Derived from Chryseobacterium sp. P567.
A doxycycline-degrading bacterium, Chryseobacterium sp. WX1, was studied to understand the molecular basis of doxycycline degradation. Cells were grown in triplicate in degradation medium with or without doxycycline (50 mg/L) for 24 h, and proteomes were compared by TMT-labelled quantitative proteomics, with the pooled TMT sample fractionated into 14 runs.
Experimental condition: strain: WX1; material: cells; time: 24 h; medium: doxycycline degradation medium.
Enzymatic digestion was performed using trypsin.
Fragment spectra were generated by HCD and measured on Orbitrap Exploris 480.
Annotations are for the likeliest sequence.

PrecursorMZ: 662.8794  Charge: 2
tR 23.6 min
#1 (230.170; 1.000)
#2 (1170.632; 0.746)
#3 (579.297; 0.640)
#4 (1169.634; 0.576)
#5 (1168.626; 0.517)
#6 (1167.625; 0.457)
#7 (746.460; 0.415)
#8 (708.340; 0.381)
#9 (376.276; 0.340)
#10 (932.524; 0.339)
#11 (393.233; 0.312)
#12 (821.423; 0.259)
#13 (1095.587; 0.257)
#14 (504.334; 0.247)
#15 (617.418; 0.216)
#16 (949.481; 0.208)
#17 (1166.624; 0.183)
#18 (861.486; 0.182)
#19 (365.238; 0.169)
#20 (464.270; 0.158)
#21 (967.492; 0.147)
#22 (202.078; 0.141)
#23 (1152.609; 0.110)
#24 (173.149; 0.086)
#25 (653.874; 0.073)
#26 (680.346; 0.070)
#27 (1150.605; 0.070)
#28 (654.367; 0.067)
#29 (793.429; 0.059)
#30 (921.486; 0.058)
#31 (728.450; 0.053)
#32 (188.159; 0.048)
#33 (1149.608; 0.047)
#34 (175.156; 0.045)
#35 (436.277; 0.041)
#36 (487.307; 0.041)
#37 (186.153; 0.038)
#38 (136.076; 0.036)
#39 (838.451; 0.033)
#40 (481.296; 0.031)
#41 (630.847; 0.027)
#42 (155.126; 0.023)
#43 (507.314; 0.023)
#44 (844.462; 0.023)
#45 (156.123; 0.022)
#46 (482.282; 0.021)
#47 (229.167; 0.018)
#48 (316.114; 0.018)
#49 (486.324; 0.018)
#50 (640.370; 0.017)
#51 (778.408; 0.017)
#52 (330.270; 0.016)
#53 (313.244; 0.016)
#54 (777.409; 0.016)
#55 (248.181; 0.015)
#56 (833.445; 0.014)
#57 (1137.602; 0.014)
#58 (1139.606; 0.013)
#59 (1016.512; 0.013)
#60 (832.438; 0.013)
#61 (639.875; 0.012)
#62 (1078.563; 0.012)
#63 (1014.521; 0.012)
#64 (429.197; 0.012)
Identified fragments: [(376.276, "y1"), (504.334, "y2"), (617.418, "y3"), (746.460, "y4"), (861.486, "y5"), (932.524, "y6"), (393.233, "b1"), (464.270, "b2"), (579.297, "b3"), (708.340, "b4"), (821.423, "b5"), (949.481, "b6"), (486.324, "y2-H2O"), (487.307, "y2-NH3"), (728.450, "y4-H2O"), (844.462, "y5-NH3"), (365.238, "a1"), (436.277, "a2"), (680.346, "a4"), (793.429, "a5"), (921.486, "a6"), (653.874, "precursor-H2O^2"), (654.367, "precursor-NH3^2"), (316.114, "int ADE"), (429.197, "int ADEL"), (136.076, "immonium Y"), (230.170, "cleaved tag")]
Suggested sequence: [TMT6plex]-YADELQK[TMT6plex]
Assignment confidence: almost certain, 99%
Mods: a TMT 6/10/11-plex tag on the N-terminus and a TMT 6/10/11-plex tag on K7
Theoretical neutral mass: 1323.7440 Da
Bond coverage: 6 of 6
Observed mass: 1323.744 Da
Residues the ladder does not order: none